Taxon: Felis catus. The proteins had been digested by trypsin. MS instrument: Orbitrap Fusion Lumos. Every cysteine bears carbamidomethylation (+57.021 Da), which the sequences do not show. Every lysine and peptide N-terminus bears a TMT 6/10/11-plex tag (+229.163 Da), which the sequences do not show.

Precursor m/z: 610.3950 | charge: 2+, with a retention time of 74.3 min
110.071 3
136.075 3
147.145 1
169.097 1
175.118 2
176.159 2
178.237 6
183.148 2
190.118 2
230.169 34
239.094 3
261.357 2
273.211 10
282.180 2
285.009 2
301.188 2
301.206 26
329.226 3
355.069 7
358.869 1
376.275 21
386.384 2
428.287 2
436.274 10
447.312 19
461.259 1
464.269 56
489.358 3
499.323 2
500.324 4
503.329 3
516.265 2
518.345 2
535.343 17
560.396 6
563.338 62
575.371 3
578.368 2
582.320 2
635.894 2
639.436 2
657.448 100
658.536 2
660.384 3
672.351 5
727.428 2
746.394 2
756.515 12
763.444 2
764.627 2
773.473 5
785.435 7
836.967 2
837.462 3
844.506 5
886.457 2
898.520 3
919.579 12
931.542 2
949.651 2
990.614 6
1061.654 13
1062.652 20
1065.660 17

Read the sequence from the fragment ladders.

Neutral precursor mass: 1218.775 Da, from m/z 610.3950 at charge 2+.

y ladder from the C-terminus, baseline water + proton = 19.018:
y1 376.275: +357.257 = K(+229.16)
y2 447.312: +71.037 = A
y3 560.396: +113.084 = L/I
y4 657.448: +97.052 = P
y5 756.515: +99.067 = V
y6 919.579: +163.064 = Y
The last y ion falls 300.20 short of MH+, which corresponds to A with the terminal +229.16

b ladder (N-terminus first), start = proton (1.007):
b1 301.206: +300.199 = A with the terminal +229.16
b2 464.269: +163.063 = Y
b3 563.338: +99.069 = V
b4 660.384: +97.046 = P
b5 773.473: +113.089 = L/I
b6 844.506: +71.033 = A
From the last b ion to the whole peptide (MH+ - H2O): 357.27 = K(+229.16)

This spectrum was matched to AYVPIAK, which has a computed mass of 1218.774 Da. Caveat: nothing in these steps tells L from I.

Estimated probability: 99%
Peak annotations: 136.075 = Imm-Y | 230.169 = intact tag | 273.211 = a1 | 282.180 = internal PIA | 301.206 = b1 | 329.226 = y4(2+) | 376.275 = y1 | 436.274 = a2 | 447.312 = y2 | 464.269 = b2 | 535.343 = a3 | 560.396 = y3 | 563.338 = b3 | 639.436 = y4-18 | 657.448 = y4 | 660.384 = b4 | 756.515 = y5 | 773.473 = b5 | 844.506 = b6 | 919.579 = y6